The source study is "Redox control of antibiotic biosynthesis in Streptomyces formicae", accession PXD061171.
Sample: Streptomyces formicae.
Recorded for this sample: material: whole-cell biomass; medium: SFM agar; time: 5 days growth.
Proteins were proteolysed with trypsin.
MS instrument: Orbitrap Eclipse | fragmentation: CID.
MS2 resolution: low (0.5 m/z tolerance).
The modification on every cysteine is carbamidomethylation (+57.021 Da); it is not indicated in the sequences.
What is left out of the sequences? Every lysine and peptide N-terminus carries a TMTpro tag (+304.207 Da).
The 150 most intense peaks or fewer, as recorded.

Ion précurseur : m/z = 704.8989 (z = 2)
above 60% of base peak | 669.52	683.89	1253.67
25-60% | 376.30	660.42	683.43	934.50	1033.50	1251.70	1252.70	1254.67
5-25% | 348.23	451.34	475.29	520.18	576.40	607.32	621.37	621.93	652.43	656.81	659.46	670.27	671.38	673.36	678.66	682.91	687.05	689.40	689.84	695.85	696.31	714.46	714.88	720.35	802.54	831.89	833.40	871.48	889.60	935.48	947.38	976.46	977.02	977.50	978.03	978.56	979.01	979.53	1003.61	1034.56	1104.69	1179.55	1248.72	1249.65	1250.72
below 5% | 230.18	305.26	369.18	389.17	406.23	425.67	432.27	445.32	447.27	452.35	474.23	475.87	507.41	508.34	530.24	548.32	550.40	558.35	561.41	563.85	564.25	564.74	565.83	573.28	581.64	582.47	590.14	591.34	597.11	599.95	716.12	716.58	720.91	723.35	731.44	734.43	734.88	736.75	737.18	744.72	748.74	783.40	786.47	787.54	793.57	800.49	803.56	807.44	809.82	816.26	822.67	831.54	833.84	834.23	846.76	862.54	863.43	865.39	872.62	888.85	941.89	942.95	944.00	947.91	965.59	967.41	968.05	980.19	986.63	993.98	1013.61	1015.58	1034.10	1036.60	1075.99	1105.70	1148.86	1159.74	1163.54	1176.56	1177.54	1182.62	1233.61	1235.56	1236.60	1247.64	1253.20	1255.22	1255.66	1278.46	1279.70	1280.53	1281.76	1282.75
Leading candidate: AVTILSNCRA [confident]
Elemental formula: C53[13C]7H106N16[15N]2O18S | Monoisotopic mass: 1407.7829 Da | Precursor mass error: +0.3 ppm | Backbone bonds with an ion: 8 of 9 | Taxon: Streptomyces formicae
Peak identities: 520.18: y_4, 607.32: y_5, 720.35: y_6, 833.40: y_7, 934.50: y_8, 1033.50: y_9, 376.30: b_1, 475.29: b_2, 576.40: b_3, 689.40: b_4, 802.54: b_5, 889.60: b_6, 1003.61: b_7, 660.42: b_9 2+, 389.17: y_3-NH3, 558.35: b_3-H2O, 871.48: b_6-H2O, 986.63: b_7-NH3, 348.23: a_1, 447.27: a_2, 695.85: prec-H2O 2+, 803.56: b_5 isotope, 872.62: b_6-H2O isotope, 935.48: y_8 isotope